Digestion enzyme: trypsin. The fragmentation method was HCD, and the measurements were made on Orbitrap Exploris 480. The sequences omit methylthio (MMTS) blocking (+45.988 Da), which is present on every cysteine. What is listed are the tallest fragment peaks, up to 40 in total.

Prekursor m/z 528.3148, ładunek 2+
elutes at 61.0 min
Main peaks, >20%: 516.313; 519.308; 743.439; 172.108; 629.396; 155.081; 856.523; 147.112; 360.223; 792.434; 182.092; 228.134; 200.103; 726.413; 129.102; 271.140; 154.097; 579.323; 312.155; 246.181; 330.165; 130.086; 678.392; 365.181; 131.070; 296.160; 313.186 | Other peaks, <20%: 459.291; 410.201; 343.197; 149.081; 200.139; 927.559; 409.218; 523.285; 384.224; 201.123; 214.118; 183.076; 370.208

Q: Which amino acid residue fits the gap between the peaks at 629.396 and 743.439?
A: A gap of 114.043 fits asparagine (N), residue mass 114.043.

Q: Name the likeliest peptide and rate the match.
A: QALNLGVNVK, firm

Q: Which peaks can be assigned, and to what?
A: 129.102 y1-H2O | 130.086 y1-NH3 | 147.112 y1 | 172.108 a2 | 182.092 b2-H2O | 183.076 b2-NH3 | 200.103 b2 | 200.139 int. LN-CO | 214.118 int. VN | 228.134 int. LN | 246.181 y2 | 271.140 int. GVN | 296.160 b3-NH3 | 313.186 b3 | 343.197 y3-NH3 | 360.223 y3 | 370.208 int. GVNV | 384.224 int. NLGV | 409.218 b4-H2O | 410.201 b4-NH3 | 459.291 y4 | 516.313 y5 | 519.308 precursor-H2O²⁺ | 523.285 b5-NH3 | 579.323 b6-H2O | 629.396 y6 | 678.392 b7-H2O | 726.413 y7-NH3 | 743.439 y7 | 792.434 b8-H2O | 856.523 y8 | 927.559 y9

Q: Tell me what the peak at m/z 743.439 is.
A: You are looking at y7 at m/z 743.439, which corresponds to the last 7 residues (NLGVNVK), charge 1+.

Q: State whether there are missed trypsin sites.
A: Missed cleavages: none.

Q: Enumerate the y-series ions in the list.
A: y1, y2, y3, y4, y5, y6, y7, y8 and y9.